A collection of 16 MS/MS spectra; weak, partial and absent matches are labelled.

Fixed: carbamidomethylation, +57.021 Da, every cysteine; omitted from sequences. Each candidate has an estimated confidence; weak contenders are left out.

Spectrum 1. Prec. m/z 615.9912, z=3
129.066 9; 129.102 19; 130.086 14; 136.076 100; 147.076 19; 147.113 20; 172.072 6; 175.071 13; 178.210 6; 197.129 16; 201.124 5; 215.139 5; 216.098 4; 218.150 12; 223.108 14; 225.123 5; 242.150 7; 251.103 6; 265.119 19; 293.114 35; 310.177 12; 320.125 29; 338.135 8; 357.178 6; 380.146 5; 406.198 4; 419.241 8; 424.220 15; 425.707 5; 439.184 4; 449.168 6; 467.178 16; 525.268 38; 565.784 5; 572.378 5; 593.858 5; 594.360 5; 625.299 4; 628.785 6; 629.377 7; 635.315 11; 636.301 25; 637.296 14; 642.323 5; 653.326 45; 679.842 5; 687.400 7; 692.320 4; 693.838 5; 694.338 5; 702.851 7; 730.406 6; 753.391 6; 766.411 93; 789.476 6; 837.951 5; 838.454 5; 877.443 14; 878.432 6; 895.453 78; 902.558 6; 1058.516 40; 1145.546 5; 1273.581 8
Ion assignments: no assignments
Assignment: unknown

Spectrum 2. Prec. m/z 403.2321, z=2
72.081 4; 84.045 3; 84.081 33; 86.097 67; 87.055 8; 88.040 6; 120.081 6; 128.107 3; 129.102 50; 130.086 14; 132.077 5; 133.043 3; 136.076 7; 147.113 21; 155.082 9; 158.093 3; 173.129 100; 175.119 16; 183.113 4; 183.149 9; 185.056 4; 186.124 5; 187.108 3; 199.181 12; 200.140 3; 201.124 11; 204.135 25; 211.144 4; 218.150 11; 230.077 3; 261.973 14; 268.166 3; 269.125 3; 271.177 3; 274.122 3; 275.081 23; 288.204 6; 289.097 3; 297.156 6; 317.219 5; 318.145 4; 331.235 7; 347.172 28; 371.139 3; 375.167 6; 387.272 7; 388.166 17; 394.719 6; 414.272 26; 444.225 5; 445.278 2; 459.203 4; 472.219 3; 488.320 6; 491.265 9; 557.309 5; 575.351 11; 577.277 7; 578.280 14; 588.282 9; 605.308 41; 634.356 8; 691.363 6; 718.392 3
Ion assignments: no assignments
Assignment: not identified

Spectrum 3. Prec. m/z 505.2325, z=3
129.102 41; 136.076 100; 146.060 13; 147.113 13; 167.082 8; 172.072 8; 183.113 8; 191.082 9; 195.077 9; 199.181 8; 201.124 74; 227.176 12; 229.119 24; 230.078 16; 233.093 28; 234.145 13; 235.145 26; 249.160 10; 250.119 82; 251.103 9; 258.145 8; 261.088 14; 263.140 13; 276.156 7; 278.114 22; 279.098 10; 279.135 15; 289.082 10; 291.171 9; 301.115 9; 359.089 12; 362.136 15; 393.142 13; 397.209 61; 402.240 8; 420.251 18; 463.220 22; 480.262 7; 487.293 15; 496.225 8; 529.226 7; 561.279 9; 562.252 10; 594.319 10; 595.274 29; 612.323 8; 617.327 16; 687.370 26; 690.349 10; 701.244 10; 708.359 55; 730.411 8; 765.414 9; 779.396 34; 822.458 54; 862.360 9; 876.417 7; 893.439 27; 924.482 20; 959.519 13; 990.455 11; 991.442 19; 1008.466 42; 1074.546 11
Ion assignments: no assignments
Assignment: unidentified

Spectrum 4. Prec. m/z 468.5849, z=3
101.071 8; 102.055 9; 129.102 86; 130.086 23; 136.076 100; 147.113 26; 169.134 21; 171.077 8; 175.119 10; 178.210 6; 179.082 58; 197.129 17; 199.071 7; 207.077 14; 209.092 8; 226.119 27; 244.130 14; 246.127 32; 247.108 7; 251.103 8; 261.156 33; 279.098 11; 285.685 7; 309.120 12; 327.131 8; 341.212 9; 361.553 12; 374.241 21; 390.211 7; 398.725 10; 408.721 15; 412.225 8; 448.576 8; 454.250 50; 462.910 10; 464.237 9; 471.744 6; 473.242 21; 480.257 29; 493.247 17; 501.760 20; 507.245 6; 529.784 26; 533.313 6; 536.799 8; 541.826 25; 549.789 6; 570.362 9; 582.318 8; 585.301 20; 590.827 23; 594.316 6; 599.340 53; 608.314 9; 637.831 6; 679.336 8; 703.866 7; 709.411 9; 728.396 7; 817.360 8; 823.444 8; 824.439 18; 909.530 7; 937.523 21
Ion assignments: 136.076 [imm. Y] | 129.102 [y1-H2O+] | 599.340 [y10++] | 261.156 [y2+] | 147.113 [y1+] | 541.826 [y9++] | 130.086 [y1-NH3+] | 590.827 [y10-NH3++] | 374.241 [y3+] | 244.130 [y2-NH3+] | 361.553 [y9+++] | 570.362 [y5+] | 285.685 [y5++] | 533.313 [y9-NH3++]
Assignment: (ac)-YDNKRNPVINK at M+1
Assignment confidence: 90%
Other contenders: none in contention

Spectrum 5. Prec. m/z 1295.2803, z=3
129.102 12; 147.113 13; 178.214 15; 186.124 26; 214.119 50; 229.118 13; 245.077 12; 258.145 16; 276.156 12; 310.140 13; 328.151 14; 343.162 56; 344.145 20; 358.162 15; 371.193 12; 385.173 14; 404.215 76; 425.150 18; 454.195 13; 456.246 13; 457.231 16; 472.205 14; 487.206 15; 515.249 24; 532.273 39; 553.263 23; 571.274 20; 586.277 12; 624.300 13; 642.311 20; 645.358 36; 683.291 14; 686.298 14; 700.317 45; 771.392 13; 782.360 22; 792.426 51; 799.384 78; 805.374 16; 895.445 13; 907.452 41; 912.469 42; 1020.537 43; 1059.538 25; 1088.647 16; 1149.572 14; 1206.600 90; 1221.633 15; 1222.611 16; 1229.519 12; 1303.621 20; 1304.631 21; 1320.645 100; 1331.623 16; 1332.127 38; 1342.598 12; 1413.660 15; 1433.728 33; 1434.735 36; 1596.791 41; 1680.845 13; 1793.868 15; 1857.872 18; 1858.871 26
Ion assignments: 1320.645 [y12+] | 1206.600 [y11+] | 799.384 [b7+] | 404.215 [y4+] | 343.162 [b3+] | 792.426 [y7+] | 214.119 [b2+] | 700.317 [b6+] | 1020.537 [y9+] | 912.469 [b8+] | 907.452 [y8+] | 1596.791 [y14+] | 532.273 [y5+] | 1332.127 [y24++ M+1] | 1434.735 [y13+ M+1] | 645.358 [y6+] | 1433.728 [y13+] | 1858.871 [y16+ M+1] | 186.124 [a2+] | 1059.538 [b9+] | 515.249 [y5-NH3+] | 553.263 [b5-H2O+] | 782.360 [b7-NH3+] | 1304.631 [y12-NH3+ M+1] | 1303.621 [y12-NH3+] | 344.145 [int. DEV] | 571.274 [b5+] | 425.150 [int. YNM(ox)] | 1857.872 [y16+] | 1222.611 [b10+] | 457.231 [int. VEID] | 1331.623 [y24++] | 258.145 [y2-H2O+] | 487.206 [int. EIDE] | 1793.868 [y16-CH4SO+] | 358.162 [int. EID] | 328.151 [int. PTE] | 472.205 [int. PTEGS] | 683.291 [b6-NH3+] | 385.173 [int. PTEG] | 1149.572 [y10+] | 229.118 [int. VE] | 895.445 [b8-NH3+] | 310.140 [int. PTE-H2O] | 147.113 [y1+] | 771.392 [a7+] | 456.246 [b4+] | 276.156 [y2+] | 245.077 [int. DE] | 129.102 [y1-H2O+]
Assignment: NVEIDEVIFYPTEGSVAYNM(ox)YINGELDFLQGAEK
Assignment confidence: 99%
Other contenders: none in contention

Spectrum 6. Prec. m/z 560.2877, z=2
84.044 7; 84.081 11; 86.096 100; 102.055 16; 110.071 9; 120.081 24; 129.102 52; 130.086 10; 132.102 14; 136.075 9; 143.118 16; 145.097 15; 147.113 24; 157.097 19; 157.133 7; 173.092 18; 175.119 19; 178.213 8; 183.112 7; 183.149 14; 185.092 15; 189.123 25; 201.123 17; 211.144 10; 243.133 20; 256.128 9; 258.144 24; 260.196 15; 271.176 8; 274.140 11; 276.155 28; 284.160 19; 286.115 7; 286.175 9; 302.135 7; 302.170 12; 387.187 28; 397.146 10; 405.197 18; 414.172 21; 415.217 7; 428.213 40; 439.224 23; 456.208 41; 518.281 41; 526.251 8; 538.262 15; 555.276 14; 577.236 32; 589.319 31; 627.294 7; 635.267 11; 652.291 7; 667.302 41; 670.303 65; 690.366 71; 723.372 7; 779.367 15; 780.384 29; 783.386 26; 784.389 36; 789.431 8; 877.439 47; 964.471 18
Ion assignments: 86.096 [imm. L/I] | 877.439 [y7+] | 667.302 [y5+] | 780.384 [y6+] | 120.081 [imm. F] | 439.224 [y7++] | 243.133 [b2+] | 175.119 [y1+] | 964.471 [y8+] | 102.055 [imm. E] | 538.262 [y4+] | 84.044 [imm. E-H2O]
Assignment: (ac)-LSPLEEFSR
Assignment confidence: 99%
Other contenders: none in contention

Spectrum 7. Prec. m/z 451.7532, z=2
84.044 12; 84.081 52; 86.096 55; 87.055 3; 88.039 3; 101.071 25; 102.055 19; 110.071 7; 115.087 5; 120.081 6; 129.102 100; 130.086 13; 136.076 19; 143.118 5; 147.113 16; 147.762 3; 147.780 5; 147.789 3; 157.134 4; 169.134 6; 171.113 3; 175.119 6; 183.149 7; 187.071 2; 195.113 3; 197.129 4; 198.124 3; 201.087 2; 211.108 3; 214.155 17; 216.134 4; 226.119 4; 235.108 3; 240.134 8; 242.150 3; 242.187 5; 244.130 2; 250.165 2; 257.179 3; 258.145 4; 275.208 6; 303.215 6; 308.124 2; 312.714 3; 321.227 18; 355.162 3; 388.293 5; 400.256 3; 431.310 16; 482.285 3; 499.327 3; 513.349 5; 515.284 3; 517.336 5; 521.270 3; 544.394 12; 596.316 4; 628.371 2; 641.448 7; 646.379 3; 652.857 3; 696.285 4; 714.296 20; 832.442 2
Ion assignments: no assignments
Assignment: none found

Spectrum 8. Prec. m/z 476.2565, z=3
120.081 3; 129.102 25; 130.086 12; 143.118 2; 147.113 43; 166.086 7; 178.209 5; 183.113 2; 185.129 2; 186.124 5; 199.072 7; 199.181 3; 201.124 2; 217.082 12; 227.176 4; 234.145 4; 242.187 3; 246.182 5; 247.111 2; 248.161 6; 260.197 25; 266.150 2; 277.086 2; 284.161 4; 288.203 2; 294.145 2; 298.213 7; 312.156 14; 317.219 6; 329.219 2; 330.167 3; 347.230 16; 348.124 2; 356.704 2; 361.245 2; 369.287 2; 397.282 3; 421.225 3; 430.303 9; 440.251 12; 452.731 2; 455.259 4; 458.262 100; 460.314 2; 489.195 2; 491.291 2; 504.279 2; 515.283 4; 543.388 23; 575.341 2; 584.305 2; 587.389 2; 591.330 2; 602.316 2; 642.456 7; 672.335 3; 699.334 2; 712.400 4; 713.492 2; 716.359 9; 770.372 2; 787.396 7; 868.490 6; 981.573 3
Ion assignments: no assignments
Assignment: unknown

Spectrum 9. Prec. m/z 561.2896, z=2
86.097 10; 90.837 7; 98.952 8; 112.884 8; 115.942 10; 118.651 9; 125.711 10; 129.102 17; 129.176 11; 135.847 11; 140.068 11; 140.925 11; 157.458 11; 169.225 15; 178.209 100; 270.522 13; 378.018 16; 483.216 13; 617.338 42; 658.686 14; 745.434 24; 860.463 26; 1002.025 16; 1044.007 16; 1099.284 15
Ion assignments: no assignments
Assignment: no reliable match

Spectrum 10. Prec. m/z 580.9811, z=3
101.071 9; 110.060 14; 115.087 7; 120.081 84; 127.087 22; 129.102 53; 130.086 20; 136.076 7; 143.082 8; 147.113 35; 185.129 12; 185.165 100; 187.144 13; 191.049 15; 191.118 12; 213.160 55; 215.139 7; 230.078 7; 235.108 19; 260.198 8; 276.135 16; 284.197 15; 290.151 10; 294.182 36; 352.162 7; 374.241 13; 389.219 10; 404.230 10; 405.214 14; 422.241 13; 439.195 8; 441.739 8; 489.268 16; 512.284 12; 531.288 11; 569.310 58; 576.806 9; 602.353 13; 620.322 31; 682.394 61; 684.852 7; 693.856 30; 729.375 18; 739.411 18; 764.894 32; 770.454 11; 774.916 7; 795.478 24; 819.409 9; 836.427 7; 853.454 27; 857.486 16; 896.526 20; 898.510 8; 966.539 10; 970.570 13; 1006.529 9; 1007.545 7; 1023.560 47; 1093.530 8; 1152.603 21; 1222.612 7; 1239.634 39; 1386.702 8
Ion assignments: 185.165 [a2+] | 120.081 [imm. F] | 682.394 [y5+] | 569.310 [y4+] | 213.160 [b2+] | 129.102 [y1-H2O+] | 294.182 [y2+] | 147.113 [y1+] | 764.894 [y13++] | 130.086 [y1-NH3+] | 276.135 [int. FQ] | 405.214 [y3-NH3+] | 422.241 [y3+] | 404.230 [y3-H2O+] | 389.219 [int. LFQ] | 101.071 [imm. Q] | 136.076 [imm. Y]
Assignment: VLPGDVVN(deam)TYLFQFK
Assignment confidence: 95%
Other contenders: none in contention

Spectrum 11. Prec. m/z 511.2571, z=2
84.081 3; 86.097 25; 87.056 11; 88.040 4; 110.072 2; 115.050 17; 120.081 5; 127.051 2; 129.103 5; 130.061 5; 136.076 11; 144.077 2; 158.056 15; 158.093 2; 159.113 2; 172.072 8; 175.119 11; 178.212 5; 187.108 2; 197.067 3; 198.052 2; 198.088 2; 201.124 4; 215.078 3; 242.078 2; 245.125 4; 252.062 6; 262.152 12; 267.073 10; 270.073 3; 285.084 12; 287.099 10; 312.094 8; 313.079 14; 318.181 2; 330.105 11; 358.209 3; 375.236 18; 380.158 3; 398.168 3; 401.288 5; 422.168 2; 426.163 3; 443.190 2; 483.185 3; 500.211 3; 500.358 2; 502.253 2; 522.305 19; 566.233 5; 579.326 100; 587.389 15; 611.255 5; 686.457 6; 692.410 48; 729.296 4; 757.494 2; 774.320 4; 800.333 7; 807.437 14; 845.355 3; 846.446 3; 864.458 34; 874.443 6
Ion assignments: 579.326 [y5+] | 692.410 [y6+] | 864.458 [y8+] | 86.097 [imm. L/I] | 522.305 [y4+] | 375.236 [y3+] | 807.437 [y7+] | 262.152 [y2+] | 175.119 [y1+] | 120.081 [imm. F] | 88.040 [imm. D] | 245.125 [y2-NH3+] | 201.124 [int. LS] | 358.209 [y3-NH3+] | 846.446 [y8-H2O+] | 158.093 [y1-NH3+] | 318.181 [int. LGF]
Assignment: (ac)-N(deam)GDLGFLSR
Assignment confidence: 85%
Other contenders: (ac)-NGDLGFLSR at M+1, 5%
Deamidation and a 13C precursor both add about 1 Da.

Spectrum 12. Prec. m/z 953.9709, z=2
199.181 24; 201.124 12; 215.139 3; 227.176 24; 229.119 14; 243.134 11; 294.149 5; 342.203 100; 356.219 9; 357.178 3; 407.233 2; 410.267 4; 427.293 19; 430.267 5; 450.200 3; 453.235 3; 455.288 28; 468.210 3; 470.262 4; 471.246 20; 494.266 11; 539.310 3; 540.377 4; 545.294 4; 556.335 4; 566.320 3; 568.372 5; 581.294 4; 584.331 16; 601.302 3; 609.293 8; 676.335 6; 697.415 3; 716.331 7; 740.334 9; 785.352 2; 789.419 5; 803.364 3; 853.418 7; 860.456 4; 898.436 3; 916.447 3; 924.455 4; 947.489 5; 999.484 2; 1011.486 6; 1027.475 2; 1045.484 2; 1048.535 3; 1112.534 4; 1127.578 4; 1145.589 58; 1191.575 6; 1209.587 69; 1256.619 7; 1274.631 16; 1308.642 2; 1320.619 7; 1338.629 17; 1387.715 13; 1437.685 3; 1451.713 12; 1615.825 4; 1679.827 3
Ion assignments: no assignments
Assignment: no reliable match

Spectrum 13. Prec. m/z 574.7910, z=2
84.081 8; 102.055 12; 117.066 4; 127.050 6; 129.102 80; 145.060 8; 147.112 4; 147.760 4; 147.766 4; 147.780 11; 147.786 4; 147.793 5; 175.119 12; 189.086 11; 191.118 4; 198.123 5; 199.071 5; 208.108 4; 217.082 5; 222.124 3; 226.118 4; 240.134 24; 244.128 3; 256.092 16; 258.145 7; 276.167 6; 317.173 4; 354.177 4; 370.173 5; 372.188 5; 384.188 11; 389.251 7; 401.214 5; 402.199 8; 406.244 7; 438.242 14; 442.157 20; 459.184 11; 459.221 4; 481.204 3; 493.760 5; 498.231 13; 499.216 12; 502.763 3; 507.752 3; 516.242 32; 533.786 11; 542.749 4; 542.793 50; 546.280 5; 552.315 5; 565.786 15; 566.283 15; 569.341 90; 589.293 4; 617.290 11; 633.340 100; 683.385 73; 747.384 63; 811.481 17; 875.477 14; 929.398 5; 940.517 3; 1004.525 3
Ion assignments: 633.340 [y5+] | 569.341 [y5-CH4SO+] | 683.385 [y6-CH4SO+] | 747.384 [y6+] | 542.793 [prec-CH4SO++] | 516.242 [b5+] | 240.134 [int. EK-H2O] | 811.481 [y7-CH4SO+] | 256.092 [b3-H2O+] | 566.283 [prec-H2O++ M+1] | 565.786 [prec-H2O++] | 875.477 [y7+] | 438.242 [y7++] | 498.231 [b5-H2O+] | 175.119 [y1+] | 102.055 [imm. E] | 499.216 [b5-NH3+] | 384.188 [b4-H2O+] | 189.086 [int. SE-CO] | 402.199 [b4+] | 84.081 [imm. K-NH3] | 145.060 [b2+] | 258.145 [int. EK] | 389.251 [y3+] | 406.244 [y7-CH4SO++] | 127.050 [b2-H2O+] | 276.167 [y2+] | 493.760 [y8-H2O++] | 372.188 [int. EKN] | 199.071 [int. SE-H2O] | 546.280 [y9++] | 217.082 [int. SE] | 317.173 [y5++] | 459.221 [int. SEKN] | 117.066 [a2+] | 354.177 [int. EKN-H2O] | 940.517 [y8-CH4SO+] | 502.763 [y8++] | 1004.525 [y8+]
Assignment: GSEKNPM(ox)LTR
Assignment confidence: 99%
Other contenders: none in contention

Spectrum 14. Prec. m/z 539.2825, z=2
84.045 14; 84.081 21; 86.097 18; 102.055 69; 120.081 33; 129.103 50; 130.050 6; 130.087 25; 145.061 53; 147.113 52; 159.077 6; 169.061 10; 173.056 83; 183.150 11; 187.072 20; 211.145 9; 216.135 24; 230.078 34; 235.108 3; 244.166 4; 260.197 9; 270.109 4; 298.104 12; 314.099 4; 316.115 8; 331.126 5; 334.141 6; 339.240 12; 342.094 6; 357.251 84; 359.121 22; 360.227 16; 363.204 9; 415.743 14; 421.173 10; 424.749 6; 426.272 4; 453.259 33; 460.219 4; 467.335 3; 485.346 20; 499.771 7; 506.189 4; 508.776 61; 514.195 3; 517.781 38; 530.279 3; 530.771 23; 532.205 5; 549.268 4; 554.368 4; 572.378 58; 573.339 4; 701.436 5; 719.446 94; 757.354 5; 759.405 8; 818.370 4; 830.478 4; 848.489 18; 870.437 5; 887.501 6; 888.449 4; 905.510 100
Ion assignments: 905.510 [y8+] | 719.446 [y6+] | 357.251 [y3+] | 102.055 [imm. E] | 572.378 [y5+] | 147.113 [y1+] | 129.103 [y1-H2O+] | 453.259 [y8++] | 120.081 [imm. F] | 130.087 [y1-NH3+] | 216.135 [int. SK] | 84.081 [imm. K-NH3] | 485.346 [y4+] | 187.072 [int. GE] | 86.097 [imm. L/I] | 848.489 [y7+] | 360.227 [y6++] | 415.743 [y7-H2O++] | 84.045 [imm. E-H2O] | 339.240 [y3-H2O+] | 183.150 [int. PI-CO] | 169.061 [int. GE-H2O] | 421.173 [int. GEFS] | 211.145 [int. PI] | 260.197 [y2+] | 363.204 [int. FSK] | 159.077 [int. GE-CO] | 334.141 [int. GEF] | 887.501 [y8-H2O+] | 424.749 [y7++] | 701.436 [y6-H2O+] | 830.478 [y7-H2O+] | 554.368 [y5-H2O+] | 426.272 [int. SKPI] | 235.108 [int. FS] | 467.335 [y4-H2O+]
Assignment: (ac)-EGEFSKPIK at M+1
Assignment confidence: 90%
Other contenders: none in contention

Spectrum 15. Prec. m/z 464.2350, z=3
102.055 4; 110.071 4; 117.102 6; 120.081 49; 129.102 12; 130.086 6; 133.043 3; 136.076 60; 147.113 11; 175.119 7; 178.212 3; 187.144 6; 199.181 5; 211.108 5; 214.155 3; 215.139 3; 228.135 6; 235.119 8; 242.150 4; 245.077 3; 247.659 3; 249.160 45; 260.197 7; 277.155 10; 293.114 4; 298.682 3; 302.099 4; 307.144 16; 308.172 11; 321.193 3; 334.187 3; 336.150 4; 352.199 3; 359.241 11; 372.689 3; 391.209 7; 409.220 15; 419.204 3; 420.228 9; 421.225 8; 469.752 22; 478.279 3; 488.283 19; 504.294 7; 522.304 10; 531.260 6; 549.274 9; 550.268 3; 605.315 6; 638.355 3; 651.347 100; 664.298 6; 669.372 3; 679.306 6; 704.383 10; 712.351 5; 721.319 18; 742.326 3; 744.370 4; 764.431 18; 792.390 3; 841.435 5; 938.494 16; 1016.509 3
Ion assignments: no assignments
Assignment: no confident match

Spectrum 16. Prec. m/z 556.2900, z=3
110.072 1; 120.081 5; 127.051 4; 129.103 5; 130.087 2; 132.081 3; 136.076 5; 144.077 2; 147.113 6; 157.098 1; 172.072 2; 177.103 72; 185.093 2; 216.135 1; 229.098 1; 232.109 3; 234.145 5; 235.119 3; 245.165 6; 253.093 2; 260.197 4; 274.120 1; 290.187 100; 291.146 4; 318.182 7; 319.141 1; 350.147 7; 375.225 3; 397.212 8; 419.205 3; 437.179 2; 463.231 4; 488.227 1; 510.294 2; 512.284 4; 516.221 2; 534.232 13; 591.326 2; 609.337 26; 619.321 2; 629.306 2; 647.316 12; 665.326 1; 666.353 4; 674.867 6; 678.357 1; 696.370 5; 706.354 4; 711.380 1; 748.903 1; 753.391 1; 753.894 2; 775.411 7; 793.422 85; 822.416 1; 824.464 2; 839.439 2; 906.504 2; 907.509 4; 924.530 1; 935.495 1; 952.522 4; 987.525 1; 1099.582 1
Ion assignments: no assignments
Assignment: no reliable match

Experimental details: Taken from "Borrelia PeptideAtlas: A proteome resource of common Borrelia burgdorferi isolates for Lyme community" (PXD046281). Sample source (organism): Borreliella burgdorferi. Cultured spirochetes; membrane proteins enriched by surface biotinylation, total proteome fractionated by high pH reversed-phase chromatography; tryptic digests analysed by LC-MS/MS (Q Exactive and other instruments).